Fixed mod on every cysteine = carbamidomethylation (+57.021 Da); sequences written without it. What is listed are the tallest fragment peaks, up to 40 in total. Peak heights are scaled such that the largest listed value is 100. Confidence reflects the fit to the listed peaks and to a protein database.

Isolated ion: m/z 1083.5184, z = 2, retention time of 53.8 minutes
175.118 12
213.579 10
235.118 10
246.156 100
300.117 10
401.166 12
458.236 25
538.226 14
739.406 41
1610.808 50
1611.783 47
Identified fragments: 175.118 y1+, 246.156 y2+, 458.236 y4+, 739.406 y7+, 1610.808 y15+, 300.117 b3-H2O+, 401.166 b4-H2O+, 538.226 b5-H2O+, 235.118 int HP
Top candidate: [+42.0106]-STSTHPTENVTTEPALPDAR
Posterior probability: 90%
Mods: acetylation on the N-terminus
Calculated mass: 2165.0237 Da
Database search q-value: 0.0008

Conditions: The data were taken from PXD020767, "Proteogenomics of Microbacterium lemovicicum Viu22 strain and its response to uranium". The analysed material came from Microbacterium sp. LEw-1055. Sample details: strain: Viu22. Cleavage enzyme: trypsin. The experiment used Q Exactive HF as its mass spectrometer.